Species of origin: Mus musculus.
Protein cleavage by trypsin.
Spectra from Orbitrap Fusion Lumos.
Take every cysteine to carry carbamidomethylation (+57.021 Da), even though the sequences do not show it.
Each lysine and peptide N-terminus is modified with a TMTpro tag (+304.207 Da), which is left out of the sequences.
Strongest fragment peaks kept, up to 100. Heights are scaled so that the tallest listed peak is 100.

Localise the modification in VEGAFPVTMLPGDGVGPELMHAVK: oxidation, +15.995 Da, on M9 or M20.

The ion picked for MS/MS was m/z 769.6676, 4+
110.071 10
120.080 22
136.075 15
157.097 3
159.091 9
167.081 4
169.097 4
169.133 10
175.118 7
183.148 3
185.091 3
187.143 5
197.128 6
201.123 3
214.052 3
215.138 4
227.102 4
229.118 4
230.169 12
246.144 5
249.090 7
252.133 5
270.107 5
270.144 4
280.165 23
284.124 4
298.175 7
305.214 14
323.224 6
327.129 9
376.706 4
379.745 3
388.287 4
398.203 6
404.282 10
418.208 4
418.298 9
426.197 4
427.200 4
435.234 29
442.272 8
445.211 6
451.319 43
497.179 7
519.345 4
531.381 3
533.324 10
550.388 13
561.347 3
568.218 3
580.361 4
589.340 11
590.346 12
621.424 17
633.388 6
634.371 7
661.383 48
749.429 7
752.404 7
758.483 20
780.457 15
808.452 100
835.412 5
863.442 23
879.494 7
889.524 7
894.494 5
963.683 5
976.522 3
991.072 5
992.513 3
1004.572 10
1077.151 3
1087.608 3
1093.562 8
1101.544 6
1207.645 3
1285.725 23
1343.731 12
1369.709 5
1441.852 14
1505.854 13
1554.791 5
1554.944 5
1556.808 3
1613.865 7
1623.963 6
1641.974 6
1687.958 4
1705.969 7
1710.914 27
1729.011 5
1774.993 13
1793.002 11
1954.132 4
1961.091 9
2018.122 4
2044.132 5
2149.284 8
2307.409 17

Putting the modification on M9 matches y9 at 1285.725, y13 at 1613.865 and y14 at 1710.914; putting it on M20 does not. The peptide is VEGAFPVTM[Oxidation]LPGDGVGPELMHAVK, with the modification on M9.

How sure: almost certain, 99%
Annotation: imm. H (110.07) | imm. F (120.08) | int(GV) (157.10) | int(PV-CO) (169.13) | int(PV) (197.13) | int(VT) (201.12) | int(PE) (227.10) | int(TM[Oxidation]) (249.09) | int(PGD) (270.11) | int(PVT-H2O) (280.17) | int(GPE) (284.12) | int(PVT) (298.18) | whole tag (305.21) | int(PGDG) (327.13) | y4 2+ (379.75) | b1 (404.28) | int(PGDGV) (426.20) | int(PVTM[Oxidation]) (445.21) | y1 (451.32) | b2 (533.32) | y2 (550.39) | b3 (590.35) | y3 (621.42) | a4 (633.39) | b4 (661.38) | y4 (758.48) | a5 (780.46) | b5 (808.45) | y5 (889.52) | b7 (1004.57) | b8-H2O (1087.61) | y9 (1285.73) | y13 (1613.87) | y14 (1710.91)